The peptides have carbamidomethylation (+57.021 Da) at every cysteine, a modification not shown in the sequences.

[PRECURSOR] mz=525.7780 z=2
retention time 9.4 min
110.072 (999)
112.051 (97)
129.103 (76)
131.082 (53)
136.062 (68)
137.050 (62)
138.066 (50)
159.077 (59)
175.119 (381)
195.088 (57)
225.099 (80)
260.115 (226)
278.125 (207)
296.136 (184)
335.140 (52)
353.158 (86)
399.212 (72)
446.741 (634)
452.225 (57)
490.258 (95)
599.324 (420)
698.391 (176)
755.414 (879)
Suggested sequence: ASHGVSISHR
Posterior probability: 0.99
Calculated mass: 1049.5366 Da
Mass error: +4.6 ppm
Bond coverage: 7 of 9
From protein: Large ribosomal subunit protein uL3 (rplC, A1B027)
Residues: 134-143
Protein's organism: Paracoccus denitrificans
Order taken from the database: S6-I7, S8-H9
Peak labels: imm. H = 110.072, a2+ = 131.082, b2+ = 159.077, y1+ = 175.119, internal HG = 195.088, internal SH = 225.099, b3-H2O+ = 278.125, b3+ = 296.136, b4-H2O+ = 335.140, b4+ = 353.158, y3+ = 399.212, y8++ = 446.741, b5+ = 452.225, y9++ = 490.258, y5+ = 599.324, y6+ = 698.391, y7+ = 755.414

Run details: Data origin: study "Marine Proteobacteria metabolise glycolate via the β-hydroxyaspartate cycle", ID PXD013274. Sample origin: Paracoccus denitrificans PD1222. Sample details: strain: PD1222; material: cells; time: mid-exponential phase; extract: SDS lysate, tryptic peptides (SP3). Proteins were proteolysed with trypsin. MS instrument: Q Exactive.